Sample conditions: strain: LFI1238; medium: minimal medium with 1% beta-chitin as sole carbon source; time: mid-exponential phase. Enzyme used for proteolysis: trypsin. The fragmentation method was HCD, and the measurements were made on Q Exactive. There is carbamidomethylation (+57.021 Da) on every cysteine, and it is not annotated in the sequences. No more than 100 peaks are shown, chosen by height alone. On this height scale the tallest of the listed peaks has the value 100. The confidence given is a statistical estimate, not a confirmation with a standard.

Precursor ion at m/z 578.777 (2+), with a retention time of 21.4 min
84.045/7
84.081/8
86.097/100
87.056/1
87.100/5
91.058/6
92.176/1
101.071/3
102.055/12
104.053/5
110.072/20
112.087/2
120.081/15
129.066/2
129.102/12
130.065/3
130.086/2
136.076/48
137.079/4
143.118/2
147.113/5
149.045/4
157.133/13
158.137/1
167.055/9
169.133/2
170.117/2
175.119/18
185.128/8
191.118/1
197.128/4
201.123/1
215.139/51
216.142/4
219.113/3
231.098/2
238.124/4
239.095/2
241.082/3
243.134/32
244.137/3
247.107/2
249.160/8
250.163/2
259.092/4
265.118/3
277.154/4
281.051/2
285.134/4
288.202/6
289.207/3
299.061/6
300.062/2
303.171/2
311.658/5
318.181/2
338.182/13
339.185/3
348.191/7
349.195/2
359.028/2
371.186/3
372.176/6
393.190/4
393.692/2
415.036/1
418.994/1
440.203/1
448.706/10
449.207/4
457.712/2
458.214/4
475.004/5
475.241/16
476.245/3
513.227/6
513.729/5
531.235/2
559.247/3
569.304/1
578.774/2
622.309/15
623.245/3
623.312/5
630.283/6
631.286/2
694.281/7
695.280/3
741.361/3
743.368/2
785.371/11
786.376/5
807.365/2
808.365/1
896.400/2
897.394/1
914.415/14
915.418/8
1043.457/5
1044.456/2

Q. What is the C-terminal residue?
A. Arginine, i.e. R.

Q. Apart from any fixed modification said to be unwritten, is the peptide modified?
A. The answer is no.

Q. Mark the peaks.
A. {"86.097": "imm(L/I)", "215.139": "a2", "136.076": "imm(Y)", "243.134": "b2", "110.072": "imm(H)", "175.119": "y1", "475.241": "y3", "622.309": "y4", "120.081": "imm(F)", "914.415": "y6", "338.182": "y2", "102.055": "imm(E)", "785.371": "y5", "448.706": "y6-H2O^2+", "915.418": "y6 M+1", "84.045": "imm(E-H2O)", "372.176": "b3", "513.227": "y7-H2O^2+", "87.100": "imm(L/I) M+1", "311.658": "y4^2+", "513.729": "y7-H2O^2+ M+1", "1043.457": "y7", "623.312": "y4 M+1", "786.376": "y5 M+1", "216.142": "a2 M+1", "259.092": "EE internal", "458.214": "y3-NH3", "137.079": "imm(Y) M+1", "285.134": "FH internal", "449.207": "y6-H2O^2+ M+1", "393.190": "y5^2+", "241.082": "EE-H2O internal", "244.137": "b2 M+1", "476.245": "y3 M+1", "339.185": "y2 M+1", "1044.456": "y7 M+1", "112.087": "imm(R-NH3)", "231.098": "EE-CO internal", "896.400": "y6-H2O", "457.712": "y6^2+", "393.692": "y5^2+ M+1", "578.774": "precursor^2+"}

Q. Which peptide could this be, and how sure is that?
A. LEEYFHYR - almost certain, 99%

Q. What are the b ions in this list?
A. b2 and b3.

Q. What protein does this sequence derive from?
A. Oligoribonuclease (orn, B6EMR3), residues 123 to 130.

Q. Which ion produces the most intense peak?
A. m/z 86.097 is labelled imm(L/I), which refers to the immonium ion of leucine or isoleucine.

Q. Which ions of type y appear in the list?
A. y1, y2, y3, y4, y5, y6 and y7.